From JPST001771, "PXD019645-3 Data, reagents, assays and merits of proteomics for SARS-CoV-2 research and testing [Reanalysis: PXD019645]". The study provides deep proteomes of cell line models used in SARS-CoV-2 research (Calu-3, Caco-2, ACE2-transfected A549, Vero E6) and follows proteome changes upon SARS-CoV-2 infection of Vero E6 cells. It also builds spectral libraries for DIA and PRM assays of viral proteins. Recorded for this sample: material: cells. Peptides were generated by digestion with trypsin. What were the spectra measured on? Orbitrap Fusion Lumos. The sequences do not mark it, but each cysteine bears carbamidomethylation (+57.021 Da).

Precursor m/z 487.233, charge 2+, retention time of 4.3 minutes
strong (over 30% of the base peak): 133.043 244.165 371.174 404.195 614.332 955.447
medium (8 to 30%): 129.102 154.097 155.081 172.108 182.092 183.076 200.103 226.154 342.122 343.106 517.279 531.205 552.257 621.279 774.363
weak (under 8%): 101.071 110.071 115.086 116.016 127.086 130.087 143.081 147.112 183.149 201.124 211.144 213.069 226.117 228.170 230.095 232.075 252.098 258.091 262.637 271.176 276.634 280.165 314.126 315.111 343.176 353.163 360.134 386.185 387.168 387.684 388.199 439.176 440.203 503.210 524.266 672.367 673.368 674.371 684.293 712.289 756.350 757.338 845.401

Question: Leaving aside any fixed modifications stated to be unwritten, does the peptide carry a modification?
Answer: None.

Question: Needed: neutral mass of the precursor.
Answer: 972.451 Da, from (m/z − 1.00728) × 2.

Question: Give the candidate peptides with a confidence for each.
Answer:
1. QACPLCPK (near certain, 99%)

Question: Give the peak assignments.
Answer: 101.07 a1, 129.10 y1-18, 130.09 y1-17, 133.04 imm C(cam), 147.11 y1, 172.11 a2, 182.09 b2-18, 183.08 b2-17, 183.15 internal-PL-28, 200.10 b2, 211.14 internal-PL, 226.15 y2-18, 230.10 internal-CP-28, 232.08 internal-AC, 244.17 y2, 258.09 internal-CP, 342.12 b3-18, 343.11 b3-17, 360.13 b3, 371.17 internal-CPL, 386.19 y3-18, 387.17 y3-17, 387.68 y6^2+, 404.20 y3, 439.18 b4-18, 517.28 y4, 531.21 internal-CPLC, 552.26 b5-18, 614.33 y5, 712.29 b6-18, 757.34 y6-17, 774.36 y6, 845.40 y7

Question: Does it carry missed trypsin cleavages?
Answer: No site was missed.

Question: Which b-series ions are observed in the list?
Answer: b2 and b3.

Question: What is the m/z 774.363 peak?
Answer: Ion y6 is the peak at m/z 774.363: the last 6 residues (CPLCPK), charge 1+.

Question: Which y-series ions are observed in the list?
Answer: y1, y2, y3, y4, y5, y6 and y7.